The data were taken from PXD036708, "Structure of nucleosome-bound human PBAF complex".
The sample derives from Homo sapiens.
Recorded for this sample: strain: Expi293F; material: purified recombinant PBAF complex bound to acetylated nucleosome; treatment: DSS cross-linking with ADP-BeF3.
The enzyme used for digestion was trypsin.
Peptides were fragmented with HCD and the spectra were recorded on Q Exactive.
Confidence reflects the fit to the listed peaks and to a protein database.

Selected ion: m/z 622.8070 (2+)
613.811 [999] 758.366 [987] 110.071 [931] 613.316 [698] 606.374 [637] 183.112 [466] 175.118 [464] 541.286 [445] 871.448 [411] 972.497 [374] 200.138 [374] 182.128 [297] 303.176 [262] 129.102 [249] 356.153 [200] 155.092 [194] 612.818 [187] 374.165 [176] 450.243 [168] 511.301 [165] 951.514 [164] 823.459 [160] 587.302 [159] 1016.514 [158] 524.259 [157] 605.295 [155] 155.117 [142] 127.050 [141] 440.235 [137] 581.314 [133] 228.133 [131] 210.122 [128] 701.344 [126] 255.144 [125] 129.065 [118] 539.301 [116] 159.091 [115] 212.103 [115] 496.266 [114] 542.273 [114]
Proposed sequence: GSQTIGNHFQR
Reliability: 0.99
Alternative assignments: n/a
PTMs: none; Theoretical neutral mass: 1243.6058 Da; Backbone bonds with an ion: 8 of 10; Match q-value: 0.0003; Protein's organism: Homo sapiens; Observed mass: 1243.599 Da; Cleavage: one end was not made by the enzyme
Peak labels: imm. H (110.071), b2-H2O (127.050), y1 (175.118), y2 (303.176), b4-H2O (356.153), b4 (374.165), y3 (450.243), y9-NH3++ (542.273), y4 (587.302), y5 (701.344), y6 (758.366), y7 (871.448), y8 (972.497)